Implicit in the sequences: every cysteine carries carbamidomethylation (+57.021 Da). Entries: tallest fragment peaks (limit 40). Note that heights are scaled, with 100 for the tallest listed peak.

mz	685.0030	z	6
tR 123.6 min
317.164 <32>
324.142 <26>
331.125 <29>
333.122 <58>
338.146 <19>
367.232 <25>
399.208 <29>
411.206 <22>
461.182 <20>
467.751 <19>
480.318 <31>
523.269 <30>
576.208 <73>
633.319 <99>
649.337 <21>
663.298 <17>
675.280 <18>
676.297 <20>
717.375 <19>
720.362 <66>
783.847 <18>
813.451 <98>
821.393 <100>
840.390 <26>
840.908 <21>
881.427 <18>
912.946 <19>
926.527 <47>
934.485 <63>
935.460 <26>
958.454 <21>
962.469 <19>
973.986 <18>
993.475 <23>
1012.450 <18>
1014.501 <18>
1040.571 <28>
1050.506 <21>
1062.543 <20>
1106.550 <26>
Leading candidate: M[Oxidation]NAQDVAAYLQSHPQFFEDHAELLATVQLTSPHSHR
Certainty: probable, 90%
Elemental formula: C180H270N52O57S; Monoisotopic mass: 4103.9548 Da; Error: +4.8 ppm; Share of listed intensity explained: 51%; From protein: DUF484 family protein (Rmet_0056, Q1LSD4); Location: 1-36; Species: Cupriavidus metallidurans
Marked peaks: y5^2+ at 317.16 | b3 at 333.12 | int HAE at 338.15 | y3 at 399.21 | y7^2+ at 411.21 | b4 at 461.18 | y8^2+ at 467.75 | y9-NH3^2+ at 523.27 | b5 at 576.21 | y5 at 633.32 | b6 at 675.28 | y6 at 720.36 | y7 at 821.39 | y8 at 934.49 | y9 at 1062.54

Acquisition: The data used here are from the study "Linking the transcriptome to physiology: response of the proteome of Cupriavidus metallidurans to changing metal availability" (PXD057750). The specimen is from Cupriavidus metallidurans CH34. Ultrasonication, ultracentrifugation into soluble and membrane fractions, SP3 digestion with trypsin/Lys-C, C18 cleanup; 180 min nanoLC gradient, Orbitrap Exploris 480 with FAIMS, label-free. Sample details: medium: Tris-buffered mineral salt medium with sodium gluconate. The proteins had been digested by trypsin. The fragmentation method was HCD, and the measurements were made on Orbitrap Exploris 480.